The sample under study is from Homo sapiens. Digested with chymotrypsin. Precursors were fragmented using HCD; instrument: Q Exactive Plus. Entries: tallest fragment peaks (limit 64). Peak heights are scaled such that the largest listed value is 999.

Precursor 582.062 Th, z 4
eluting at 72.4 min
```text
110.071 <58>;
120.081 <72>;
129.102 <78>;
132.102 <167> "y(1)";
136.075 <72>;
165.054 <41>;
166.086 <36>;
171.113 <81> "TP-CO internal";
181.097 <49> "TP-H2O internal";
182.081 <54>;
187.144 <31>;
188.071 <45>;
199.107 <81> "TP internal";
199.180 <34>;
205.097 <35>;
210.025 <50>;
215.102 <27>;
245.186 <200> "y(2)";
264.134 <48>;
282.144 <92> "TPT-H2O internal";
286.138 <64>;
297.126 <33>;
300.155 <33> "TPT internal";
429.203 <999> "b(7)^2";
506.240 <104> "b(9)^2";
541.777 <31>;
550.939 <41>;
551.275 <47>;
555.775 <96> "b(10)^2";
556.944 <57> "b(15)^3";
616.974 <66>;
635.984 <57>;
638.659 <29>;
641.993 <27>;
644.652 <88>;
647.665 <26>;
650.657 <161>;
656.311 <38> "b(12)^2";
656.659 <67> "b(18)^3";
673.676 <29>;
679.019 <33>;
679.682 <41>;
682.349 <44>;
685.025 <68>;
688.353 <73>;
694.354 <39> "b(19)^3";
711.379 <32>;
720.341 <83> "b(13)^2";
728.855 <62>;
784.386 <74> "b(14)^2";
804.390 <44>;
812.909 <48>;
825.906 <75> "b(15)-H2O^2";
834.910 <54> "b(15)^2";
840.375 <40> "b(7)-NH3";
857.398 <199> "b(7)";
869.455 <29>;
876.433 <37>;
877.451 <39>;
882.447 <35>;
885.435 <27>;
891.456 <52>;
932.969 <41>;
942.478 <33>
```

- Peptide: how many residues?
  A total of 21 residues.

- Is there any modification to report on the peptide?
  None to report.

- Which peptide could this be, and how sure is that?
  - RRWEGGDPGVSNQKTPTTILL (0.99)

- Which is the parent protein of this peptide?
  Heat shock 70 kDa protein 12A (HSPA12A, O43301), residues 85 to 105.